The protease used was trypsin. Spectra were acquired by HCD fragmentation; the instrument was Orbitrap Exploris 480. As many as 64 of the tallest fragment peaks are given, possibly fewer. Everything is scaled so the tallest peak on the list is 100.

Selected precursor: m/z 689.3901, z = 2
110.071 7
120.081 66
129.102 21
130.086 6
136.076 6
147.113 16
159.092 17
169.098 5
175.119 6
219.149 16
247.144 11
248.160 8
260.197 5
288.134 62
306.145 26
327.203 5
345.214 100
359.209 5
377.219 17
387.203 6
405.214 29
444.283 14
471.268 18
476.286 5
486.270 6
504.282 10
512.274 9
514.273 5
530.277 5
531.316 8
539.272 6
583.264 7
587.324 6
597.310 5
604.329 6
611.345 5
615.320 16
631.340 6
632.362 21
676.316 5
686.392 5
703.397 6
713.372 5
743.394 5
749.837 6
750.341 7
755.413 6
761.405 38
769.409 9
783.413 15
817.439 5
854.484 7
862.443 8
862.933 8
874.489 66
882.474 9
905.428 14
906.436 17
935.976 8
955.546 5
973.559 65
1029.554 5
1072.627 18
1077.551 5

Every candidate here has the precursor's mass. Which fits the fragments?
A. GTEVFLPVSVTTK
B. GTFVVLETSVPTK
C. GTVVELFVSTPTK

Selected: B, GTFVVLETSVPTK. b and y ion matches: 3 for A, 13 for B and 4 for C.

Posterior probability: 0.99
Identified fragments: 120.081 (immonium F), 129.102 (y1-H2O), 130.086 (y1-NH3), 147.113 (y1), 219.149 (internal FV-CO), 247.144 (internal FV), 248.160 (y2), 288.134 (b3-H2O), 306.145 (b3), 327.203 (y3-H2O), 345.214 (y3), 377.219 (a4), 387.203 (b4-H2O), 405.214 (b4), 444.283 (y4), 476.286 (a5), 486.270 (b5-H2O), 504.282 (b5), 531.316 (y5), 632.362 (y6), 743.394 (y7-H2O), 761.405 (y7), 874.489 (y8), 955.546 (y9-H2O), 973.559 (y9), 1072.627 (y10)